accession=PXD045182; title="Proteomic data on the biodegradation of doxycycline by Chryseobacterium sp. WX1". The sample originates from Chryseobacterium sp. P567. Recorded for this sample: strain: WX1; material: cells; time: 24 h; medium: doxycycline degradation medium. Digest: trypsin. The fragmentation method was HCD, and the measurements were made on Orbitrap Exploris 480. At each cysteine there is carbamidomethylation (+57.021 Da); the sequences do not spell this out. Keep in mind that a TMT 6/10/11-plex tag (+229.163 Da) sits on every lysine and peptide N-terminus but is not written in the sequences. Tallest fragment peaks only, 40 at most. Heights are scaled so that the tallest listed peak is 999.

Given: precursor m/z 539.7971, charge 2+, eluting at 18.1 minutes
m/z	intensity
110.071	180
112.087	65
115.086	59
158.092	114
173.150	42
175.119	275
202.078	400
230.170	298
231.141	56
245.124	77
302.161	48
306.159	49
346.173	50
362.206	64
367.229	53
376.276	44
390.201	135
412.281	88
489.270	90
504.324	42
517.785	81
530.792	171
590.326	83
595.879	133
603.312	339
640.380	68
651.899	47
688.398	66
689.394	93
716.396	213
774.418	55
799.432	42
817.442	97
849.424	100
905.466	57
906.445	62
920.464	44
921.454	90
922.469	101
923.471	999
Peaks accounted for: y1+ 175.119, y5+ 590.326, y6+ 689.394, b1+ 390.201, b2+ 489.270, b3+ 603.312, b4+ 716.396, b5+ 817.442, y1-NH3+ 158.092, y2-NH3+ 245.124, y3-NH3+ 346.173, b5-H2O+ 799.432, a1+ 362.206, a4+ 688.398, parent-H2O++ 530.792, imm. R-NH3 112.087, cleaved tag 230.170
First choice: CVNLTSR
Match probability: 0.99
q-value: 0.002 | Neutral mass: 1077.580 Da | Order taken from the database: none